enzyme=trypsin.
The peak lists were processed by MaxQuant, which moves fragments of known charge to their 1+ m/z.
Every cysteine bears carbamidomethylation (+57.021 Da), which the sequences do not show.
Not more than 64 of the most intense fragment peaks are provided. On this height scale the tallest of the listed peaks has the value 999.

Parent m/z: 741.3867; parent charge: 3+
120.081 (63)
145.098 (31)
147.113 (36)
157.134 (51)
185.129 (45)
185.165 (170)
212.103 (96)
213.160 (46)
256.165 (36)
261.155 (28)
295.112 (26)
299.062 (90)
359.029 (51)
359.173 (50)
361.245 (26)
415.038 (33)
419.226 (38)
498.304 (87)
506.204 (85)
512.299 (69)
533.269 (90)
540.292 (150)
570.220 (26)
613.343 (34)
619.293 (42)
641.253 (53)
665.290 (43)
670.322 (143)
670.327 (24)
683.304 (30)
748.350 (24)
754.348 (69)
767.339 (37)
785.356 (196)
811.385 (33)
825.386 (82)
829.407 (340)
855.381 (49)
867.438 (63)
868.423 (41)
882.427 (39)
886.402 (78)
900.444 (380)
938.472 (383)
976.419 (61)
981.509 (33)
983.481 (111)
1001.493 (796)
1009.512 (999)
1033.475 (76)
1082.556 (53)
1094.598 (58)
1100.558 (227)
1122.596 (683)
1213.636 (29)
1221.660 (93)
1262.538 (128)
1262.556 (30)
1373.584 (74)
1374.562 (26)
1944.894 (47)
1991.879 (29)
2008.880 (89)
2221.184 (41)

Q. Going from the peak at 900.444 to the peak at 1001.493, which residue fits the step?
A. Gap: 101.049 | Match: threonine (T) | Residue mass: 101.048

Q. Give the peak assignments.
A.
b10+: 1009.51
y9+: 1001.49
b11+: 1122.60
b9+: 938.47
y8+: 900.44
y7+: 829.41
y10+: 1100.56
internal-LV-CO: 185.17
b5+: 540.29
y9-H2O+: 983.48
b12+: 1221.66
y4+: 498.30
a5+: 512.30
immonium F: 120.08
b8+: 867.44
a11+: 1094.60
y10-H2O+: 1082.56
a2+: 157.13
internal-LV: 213.16
b2+: 185.13
y8-H2O+: 882.43
b3+: 256.17
y1+: 147.11
y11+: 1213.64
y3+: 361.25

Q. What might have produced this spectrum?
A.
- ALAFHPTEAALVTASEDHTLK | very high, 99%

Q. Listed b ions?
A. b2, b3, b5, b8, b9, b10, b11 and b12.